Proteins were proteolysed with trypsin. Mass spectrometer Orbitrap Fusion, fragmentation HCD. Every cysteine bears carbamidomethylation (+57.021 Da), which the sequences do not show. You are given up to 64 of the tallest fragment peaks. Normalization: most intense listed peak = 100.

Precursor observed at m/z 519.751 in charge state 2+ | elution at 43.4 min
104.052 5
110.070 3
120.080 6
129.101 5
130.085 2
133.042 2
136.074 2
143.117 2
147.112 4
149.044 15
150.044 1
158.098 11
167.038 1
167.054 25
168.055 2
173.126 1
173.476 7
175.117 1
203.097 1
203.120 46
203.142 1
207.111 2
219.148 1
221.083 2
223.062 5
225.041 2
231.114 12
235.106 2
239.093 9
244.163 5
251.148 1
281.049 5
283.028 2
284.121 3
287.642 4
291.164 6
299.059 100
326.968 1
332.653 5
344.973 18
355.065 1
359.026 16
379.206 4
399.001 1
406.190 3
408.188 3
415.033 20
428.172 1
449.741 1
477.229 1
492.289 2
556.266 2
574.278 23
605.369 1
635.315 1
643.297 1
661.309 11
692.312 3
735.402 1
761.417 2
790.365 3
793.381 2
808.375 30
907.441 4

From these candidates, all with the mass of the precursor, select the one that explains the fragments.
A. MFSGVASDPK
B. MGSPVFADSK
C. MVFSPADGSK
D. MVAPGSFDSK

Select C (MVFSPADGSK). b and y ion matches: 3 for A, 2 for B, 10 for C and 4 for D.

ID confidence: almost certain, 99%
What each peak is:
104.05: imm(M)
120.08: imm(F)
129.10: y1-H2O
130.09: y1-NH3
147.11: y1
203.12: a2
231.11: b2
284.12: internal PAD
287.64: y6(2+)
291.16: y3
406.19: y4
428.17: internal PADGS
477.23: y5
556.27: y6-H2O
574.28: y6
643.30: y7-H2O
661.31: y7
790.37: y8-H2O
808.38: y8
907.44: y9